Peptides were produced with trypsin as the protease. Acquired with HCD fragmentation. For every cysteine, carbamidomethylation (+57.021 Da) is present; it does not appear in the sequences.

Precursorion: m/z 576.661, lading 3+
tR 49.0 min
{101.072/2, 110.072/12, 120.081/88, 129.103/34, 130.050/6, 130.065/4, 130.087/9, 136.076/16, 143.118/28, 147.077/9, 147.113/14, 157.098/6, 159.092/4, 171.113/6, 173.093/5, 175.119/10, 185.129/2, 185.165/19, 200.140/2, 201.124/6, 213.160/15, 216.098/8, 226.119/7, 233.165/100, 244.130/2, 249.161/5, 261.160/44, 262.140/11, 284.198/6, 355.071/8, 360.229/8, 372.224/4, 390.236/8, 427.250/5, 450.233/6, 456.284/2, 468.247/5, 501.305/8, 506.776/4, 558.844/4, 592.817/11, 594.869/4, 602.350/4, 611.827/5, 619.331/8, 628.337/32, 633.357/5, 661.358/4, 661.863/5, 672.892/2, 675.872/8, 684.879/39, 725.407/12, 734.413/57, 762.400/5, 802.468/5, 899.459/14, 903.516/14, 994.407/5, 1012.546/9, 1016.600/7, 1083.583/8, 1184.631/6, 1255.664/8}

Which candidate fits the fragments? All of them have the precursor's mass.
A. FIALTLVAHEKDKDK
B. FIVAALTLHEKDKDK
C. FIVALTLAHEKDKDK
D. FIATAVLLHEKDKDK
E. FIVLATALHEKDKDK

Answer: E
Ion matches (b and y): 9 for A, 13 for B, 14 for C, 11 for D and 18 for E.

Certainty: very high, 99%
Fragment ions: 233.165 -> a2; 120.081 -> immonium F; 734.413 -> y13(2+); 261.160 -> b2; 684.879 -> y12(2+); 129.103 -> y1-H2O; 628.337 -> y11(2+); 185.165 -> internal IV-CO; 213.160 -> internal IV; 147.113 -> y1; 899.459 -> y7; 725.407 -> b13-NH3(2+); 110.072 -> immonium H; 592.817 -> y10(2+); 262.140 -> y2; 130.087 -> y1-NH3; 1012.546 -> y8; 1083.583 -> y9; 619.331 -> y11-H2O(2+); 360.229 -> b3; 1255.664 -> y11; 390.236 -> y3; 675.872 -> y12-H2O(2+); 1184.631 -> y10; 284.198 -> internal VLA; 450.233 -> y7(2+); 173.093 -> internal AT; 762.400 -> y6; 633.357 -> y5; 661.863 -> b12-NH3(2+) 13C; 506.776 -> y8(2+); 372.224 -> y3-H2O; 661.358 -> b12-NH3(2+); 244.130 -> y2-H2O; 185.129 -> internal LA
Likely also present: GISQTNLITTVTPEKK [z=3] - 171.113 -> b2; 501.305 -> y4; 602.350 -> y5; 802.468 -> y7; 903.516 -> y8; 1016.600 -> y9